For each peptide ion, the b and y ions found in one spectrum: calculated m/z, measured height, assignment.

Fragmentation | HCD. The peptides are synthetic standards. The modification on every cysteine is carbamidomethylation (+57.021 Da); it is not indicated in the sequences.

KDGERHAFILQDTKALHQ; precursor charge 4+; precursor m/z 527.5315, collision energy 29
147.076 29 y1
244.129 10 b2
284.135 5 y2
298.679 2 y5(2+)
349.203 18 y6(2+)
397.219 2 y3
397.699 1 b7(2+)
406.717 2 y7(2+)
468.257 8 y4
470.746 1 y8(2+)
471.233 4 b8(2+)
527.288 50 y9(2+)
527.775 100 b9(2+)
570.969 1 b15(3+)
583.830 2 y10(2+)
584.317 8 b10(2+)
596.352 3 y5
602.992 2 y15(3+)
621.999 12 y16(3+)
648.346 5 b11(2+)
654.350 10 b17(3+)
657.364 1 y11(2+)
660.341 23 y17(3+)
705.860 10 b12(2+)
756.384 2 b13(2+)
812.426 4 y7
839.463 2 y14(2+)
940.485 3 y8
1053.569 1 y9

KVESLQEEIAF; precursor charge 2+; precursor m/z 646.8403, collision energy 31
166.086 75 y1
228.171 3 b2
237.123 64 y2
343.198 4 b6(2+)
350.207 3 y3
357.213 10 b3
407.719 9 b7(2+)
444.245 7 b4
472.240 19 b8(2+)
557.329 19 b5
564.301 2 b10(2+)
685.388 21 b6
814.430 26 b7
943.473 100 b8
1056.557 38 b9
1127.594 16 b10

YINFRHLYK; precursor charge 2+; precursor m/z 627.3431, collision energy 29
147.113 84 y1
277.155 22 b2
310.176 78 y2
416.217 16 b6(2+)
423.260 13 y3
472.759 42 b7(2+)
489.269 22 y7(2+)
545.811 22 y8(2+)
554.290 28 b8(2+)
694.367 24 b5
716.420 10 y5
831.426 40 b6
863.489 17 y6
944.510 67 b7
977.532 100 y7
1107.573 29 b8

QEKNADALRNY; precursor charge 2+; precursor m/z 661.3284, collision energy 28
182.081 5 y1
258.108 18 b2
296.124 5 y2
386.203 4 b3
452.225 18 y3
500.246 6 b4
513.770 4 b9(2+)
532.778 68 y9(2+)
565.309 16 y4
570.791 27 b10(2+)
571.283 29 b5
597.299 11 y10(2+)
636.346 75 y5
686.310 9 b6
751.373 51 y6
822.410 60 y7
936.453 100 y8
1064.548 48 y9
1193.591 3 y10

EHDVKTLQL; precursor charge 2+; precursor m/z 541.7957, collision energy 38
132.102 30 y1
260.160 22 y2
267.109 100 b2
373.245 2 y3
382.136 90 b3
412.219 5 b7(2+)
476.248 4 b8(2+)
477.274 17 y8(2+)
481.204 48 b4
602.387 16 y5
609.299 10 b5
701.456 7 y6
710.347 7 b6
816.483 13 y7
823.431 5 b7

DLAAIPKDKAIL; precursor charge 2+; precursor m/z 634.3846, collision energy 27
132.102 15 y1
229.118 32 b2
245.186 18 y2
300.155 37 b3
316.223 2 y3
371.193 94 b4
392.750 7 y7(2+)
444.318 2 y4
449.292 3 y8(2+)
484.277 45 b5
484.811 8 y9(2+)
512.295 14 b10(2+)
520.329 27 y10(2+)
559.345 2 y5
568.837 29 b11(2+)
576.871 10 y11(2+)
581.329 2 b6
687.440 2 y6
784.493 100 y7
897.577 17 y8
952.546 5 b9
968.614 8 y9
1023.583 11 b10
1039.651 7 y10

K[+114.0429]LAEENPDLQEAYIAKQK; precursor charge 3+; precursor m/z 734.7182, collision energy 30
147.113 20 y1
275.171 27 y2
356.229 38 b2
403.266 25 y3
411.248 7 y7(2+)
427.266 33 b3
474.303 62 y4
475.769 8 y8(2+)
506.241 27 b8(2+)
539.798 11 y9(2+)
556.309 13 b4
562.783 14 b9(2+)
587.388 37 y5
596.340 13 y10(2+)
626.812 10 b10(2+)
685.352 30 b5
691.333 17 b11(2+)
702.380 62 y12(2+)
726.852 14 b12(2+)
750.451 59 y6
759.402 18 y13(2+)
799.394 100 b6
821.488 59 y7
823.923 21 y14(2+)
888.444 13 y15(2+)
923.963 73 y16(2+)
950.531 83 y8
980.505 14 y17(2+)
1011.474 68 b8
1078.589 35 y9
1124.558 32 b9
1191.673 22 y10
1403.753 11 y12